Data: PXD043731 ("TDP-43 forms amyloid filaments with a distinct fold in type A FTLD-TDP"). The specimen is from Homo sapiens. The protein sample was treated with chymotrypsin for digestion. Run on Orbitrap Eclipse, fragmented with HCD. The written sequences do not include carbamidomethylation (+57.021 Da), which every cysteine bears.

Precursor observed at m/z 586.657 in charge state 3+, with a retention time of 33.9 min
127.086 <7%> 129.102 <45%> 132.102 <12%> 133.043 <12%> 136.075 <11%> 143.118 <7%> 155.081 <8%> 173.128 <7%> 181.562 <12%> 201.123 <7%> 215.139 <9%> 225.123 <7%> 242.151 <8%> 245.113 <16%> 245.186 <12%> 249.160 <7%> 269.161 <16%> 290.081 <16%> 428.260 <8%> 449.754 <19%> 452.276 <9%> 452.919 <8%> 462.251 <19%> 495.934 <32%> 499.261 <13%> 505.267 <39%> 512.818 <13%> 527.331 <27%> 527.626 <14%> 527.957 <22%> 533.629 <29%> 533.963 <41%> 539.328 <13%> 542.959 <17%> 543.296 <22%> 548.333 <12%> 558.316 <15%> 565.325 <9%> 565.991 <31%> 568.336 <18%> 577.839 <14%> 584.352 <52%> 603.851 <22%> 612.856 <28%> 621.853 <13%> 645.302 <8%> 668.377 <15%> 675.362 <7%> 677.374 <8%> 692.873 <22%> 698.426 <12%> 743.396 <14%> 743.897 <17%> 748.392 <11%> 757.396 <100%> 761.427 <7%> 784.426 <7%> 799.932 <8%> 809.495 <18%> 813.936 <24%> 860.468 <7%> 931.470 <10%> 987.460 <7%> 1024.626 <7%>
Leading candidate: IRGTVGPKSKAECEIL
Probability correct: 99%
Also possible: none in contention
Modified residues: only the fixed ones
Elemental formula: C75H132N22O24S
Theoretical neutral mass: 1756.9506 Da
From protein: Heterogeneous nuclear ribonucleoprotein U-like protein 1 (HNRNPUL1, Q9BUJ2)
Taxon: Homo sapiens
Stretches of unproven order: I1-T4, P7-K8, S9-K10
Identified fragments: 757.40: b14++, 584.35: b6, 612.86: b12++, 527.33: b5, 813.94: b15++, 603.85: b12-H2O++, 692.87: b13++, 809.50: b8, 539.33: b11-H2O++, 512.82: b10++, 548.33: b11++, 133.04: imm. C(cam), 132.10: y1, 245.19: y2, 748.39: b14-H2O++, 428.26: b4, 1024.63: b10, 127.09: b2-NH3++